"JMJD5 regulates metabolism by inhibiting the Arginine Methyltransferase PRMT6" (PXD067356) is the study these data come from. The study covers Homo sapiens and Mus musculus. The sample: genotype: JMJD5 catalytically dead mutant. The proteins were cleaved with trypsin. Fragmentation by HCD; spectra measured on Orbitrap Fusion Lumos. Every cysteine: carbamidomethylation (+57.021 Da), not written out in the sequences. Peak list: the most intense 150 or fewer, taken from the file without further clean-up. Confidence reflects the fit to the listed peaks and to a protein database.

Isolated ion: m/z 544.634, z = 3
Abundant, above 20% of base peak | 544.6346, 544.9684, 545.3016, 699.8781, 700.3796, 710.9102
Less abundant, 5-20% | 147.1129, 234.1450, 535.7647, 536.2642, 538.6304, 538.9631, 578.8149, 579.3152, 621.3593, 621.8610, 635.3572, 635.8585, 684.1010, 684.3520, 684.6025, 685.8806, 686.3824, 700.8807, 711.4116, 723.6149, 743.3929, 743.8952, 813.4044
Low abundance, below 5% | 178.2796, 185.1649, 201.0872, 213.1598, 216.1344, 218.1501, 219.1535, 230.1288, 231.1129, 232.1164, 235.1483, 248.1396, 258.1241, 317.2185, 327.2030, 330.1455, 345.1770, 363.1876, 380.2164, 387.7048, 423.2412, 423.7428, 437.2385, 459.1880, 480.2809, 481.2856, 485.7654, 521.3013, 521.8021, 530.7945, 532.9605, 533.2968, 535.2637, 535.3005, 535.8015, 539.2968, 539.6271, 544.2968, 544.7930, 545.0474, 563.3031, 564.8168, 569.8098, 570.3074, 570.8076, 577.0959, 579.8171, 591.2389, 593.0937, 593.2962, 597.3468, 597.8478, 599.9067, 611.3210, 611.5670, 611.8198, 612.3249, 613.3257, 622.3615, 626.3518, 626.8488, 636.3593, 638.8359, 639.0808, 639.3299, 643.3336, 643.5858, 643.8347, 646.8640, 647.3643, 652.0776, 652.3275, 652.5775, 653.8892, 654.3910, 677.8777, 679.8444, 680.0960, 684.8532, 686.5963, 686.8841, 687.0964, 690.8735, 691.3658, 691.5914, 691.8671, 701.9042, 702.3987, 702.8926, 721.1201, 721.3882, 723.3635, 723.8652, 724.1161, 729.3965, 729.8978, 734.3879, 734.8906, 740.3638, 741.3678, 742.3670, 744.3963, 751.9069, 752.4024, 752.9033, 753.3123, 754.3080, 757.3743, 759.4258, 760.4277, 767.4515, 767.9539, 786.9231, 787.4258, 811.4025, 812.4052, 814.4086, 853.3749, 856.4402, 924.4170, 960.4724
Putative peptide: RAERFNVPVSLESK
Reliability: 0.99
Mods: none; Intensity explained: 63%; Cleavages seen: 8 of 13; Neutral mass: 1630.880 Da
Matched peaks:
y1	147.1129
y2	234.1450
y3	363.1876
y5	563.3031
y7	759.4258
y7^2	380.2164
b6^2	387.7048
b7^2	437.2385
b8^2	485.7654
b9^2	535.3005
b10^2	578.8149
b11^2	635.3572
b12^2	699.8781
b13^2	743.3929
y2-H2O	216.1344
y3-H2O	345.1770
y4-NH3^2	230.1288
y13-H2O^2	729.3965
b5-NH3	643.3336
b6-NH3	757.3743
b7-NH3	856.4402
b10-H2O^2	569.8098
b11-H2O^2	626.3518
b11-NH3^2	626.8488
b12-H2O^2	690.8735
b12-NH3^2	691.3658
b13-H2O^2	734.3879
prec-H2O^3	538.6304
prec-NH3^3	538.9631
prec^3	544.6346
int AE	201.0872
y2 isotope	235.1483
b9^2 isotope	535.8015
prec-NH3^3 isotope	539.2968
prec-NH3^3 2nd isotope	539.6271
prec^3 isotope	544.9684
prec^3 2nd isotope	545.3016
b10-H2O^2 isotope	570.3074
b10-H2O^2 2nd isotope	570.8076
b10^2 isotope	579.3152
b10^2 2nd isotope	579.8171
b11^2 isotope	635.8585
b11^2 2nd isotope	636.3593
b12-NH3^2 isotope	691.8671
b12^2 isotope	700.3796
b12^2 2nd isotope	700.8807
y13-H2O^2 isotope	729.8978
b13-H2O^2 isotope	734.8906
b13^2 isotope	743.8952
b13^2 2nd isotope	744.3963
y7 isotope	760.4277
Looks chimeric with: QFAEMYVAK/2 at m/z 543.77, with y2 218.1501, y3 317.2185, y4 480.2809, y5 611.3210, y6 740.3638, y7 811.4025